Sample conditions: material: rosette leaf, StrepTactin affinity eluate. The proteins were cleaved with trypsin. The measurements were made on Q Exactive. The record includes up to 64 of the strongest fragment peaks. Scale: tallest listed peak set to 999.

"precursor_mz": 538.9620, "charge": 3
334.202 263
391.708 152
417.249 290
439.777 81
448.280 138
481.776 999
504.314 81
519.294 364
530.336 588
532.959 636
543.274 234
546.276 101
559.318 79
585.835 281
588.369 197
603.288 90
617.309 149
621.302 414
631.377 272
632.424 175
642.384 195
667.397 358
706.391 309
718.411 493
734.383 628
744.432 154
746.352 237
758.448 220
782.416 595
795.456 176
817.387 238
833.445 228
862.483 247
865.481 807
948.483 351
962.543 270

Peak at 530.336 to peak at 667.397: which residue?
The separation is 137.061, consistent with histidine (H) at residue mass 137.059.

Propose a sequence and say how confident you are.
SRFETLVN[+0.9840]HLIER (prob. 99%)

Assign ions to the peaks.
417.25: y(3) | 530.34: y(4) | 667.40: y(5) | 334.20: y(5)++ | 782.42: y(6) | 391.71: y(6)++ | 621.30: b(5) | 734.38: b(6) | 833.45: b(7) | 948.48: b(8) | 543.27: b(9)++ | 603.29: b(5)-H2O | 706.39: a(6) | 532.96: precursor-H2O+++

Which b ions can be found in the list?
b5, b6, b7, b8 and b9.

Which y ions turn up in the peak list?
y3, y4, y5 and y6.

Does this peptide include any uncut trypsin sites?
It contains 1, located after R2.